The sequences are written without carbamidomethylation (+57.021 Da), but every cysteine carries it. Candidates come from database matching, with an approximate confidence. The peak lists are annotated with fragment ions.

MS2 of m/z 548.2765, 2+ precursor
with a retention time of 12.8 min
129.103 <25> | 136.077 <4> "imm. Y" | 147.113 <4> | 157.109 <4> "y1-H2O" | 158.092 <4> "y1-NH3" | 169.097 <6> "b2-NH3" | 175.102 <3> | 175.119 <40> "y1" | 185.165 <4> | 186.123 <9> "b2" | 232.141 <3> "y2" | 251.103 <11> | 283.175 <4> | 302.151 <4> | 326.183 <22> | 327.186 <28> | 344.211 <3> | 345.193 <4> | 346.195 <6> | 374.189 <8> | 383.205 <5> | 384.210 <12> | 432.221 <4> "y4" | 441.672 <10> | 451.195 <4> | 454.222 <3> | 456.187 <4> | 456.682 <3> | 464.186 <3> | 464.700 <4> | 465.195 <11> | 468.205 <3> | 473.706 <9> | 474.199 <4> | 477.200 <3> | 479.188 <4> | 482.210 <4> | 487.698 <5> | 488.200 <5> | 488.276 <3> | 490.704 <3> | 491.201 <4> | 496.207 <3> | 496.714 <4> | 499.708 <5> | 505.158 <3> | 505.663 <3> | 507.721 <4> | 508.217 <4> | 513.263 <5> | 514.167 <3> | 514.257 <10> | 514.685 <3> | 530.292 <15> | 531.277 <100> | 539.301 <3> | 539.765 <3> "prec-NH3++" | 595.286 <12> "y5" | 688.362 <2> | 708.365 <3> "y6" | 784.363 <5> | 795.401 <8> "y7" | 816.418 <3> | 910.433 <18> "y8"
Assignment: GKDSLYAQ[+0.9840]GR
ID confidence: confident, 98%
PTMs: deamidation on Q8
Precursor error: +2.6 ppm
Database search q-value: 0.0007
Species: Homo sapiens
Residues whose order the peaks leave open: G1-K2, A7-Q8

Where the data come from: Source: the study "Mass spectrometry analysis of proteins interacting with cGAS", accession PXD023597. The sample material stems from Homo sapiens. Digestion enzyme: trypsin. Acquired on LTQ Orbitrap Elite with HCD.